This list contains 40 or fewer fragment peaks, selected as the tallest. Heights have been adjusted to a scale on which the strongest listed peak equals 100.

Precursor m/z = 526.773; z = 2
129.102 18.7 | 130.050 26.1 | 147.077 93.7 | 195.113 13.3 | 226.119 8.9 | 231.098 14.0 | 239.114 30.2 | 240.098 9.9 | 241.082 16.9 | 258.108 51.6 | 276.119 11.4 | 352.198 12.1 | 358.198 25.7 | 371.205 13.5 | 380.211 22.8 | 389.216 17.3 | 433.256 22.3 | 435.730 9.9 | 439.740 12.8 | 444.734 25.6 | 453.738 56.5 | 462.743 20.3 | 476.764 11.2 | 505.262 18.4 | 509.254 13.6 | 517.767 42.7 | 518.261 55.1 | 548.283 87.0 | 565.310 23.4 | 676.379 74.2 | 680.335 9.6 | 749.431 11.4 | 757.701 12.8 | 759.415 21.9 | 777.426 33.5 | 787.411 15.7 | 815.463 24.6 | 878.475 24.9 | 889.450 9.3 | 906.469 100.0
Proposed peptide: RYLDKTEQ (confident)
PTMs: none; Bond coverage: 5 of 7; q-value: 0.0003; Precursor neutral mass: 1051.531 Da
What each peak is: 130.05 = y1-NH3+ | 147.08 = y1+ | 231.10 = int. TE | 258.11 = y2-H2O+ | 276.12 = y2+ | 380.21 = b6-H2O++ | 389.22 = b6++ | 433.26 = b3+ | 444.73 = b7-H2O++ | 453.74 = b7++ | 505.26 = y4+ | 517.77 = p-H2O++ | 518.26 = p-NH3++ | 548.28 = b4+ | 676.38 = b5+ | 749.43 = a6+ | 759.42 = b6-H2O+ | 777.43 = b6+ | 878.48 = a7+ | 889.45 = b7-NH3+ | 906.47 = b7+

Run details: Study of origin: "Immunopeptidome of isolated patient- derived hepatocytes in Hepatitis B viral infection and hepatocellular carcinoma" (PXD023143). The analysed material came from Homo sapiens. Prep note: protease digestion skipped. Precursors were fragmented using HCD; instrument: Orbitrap Fusion Lumos.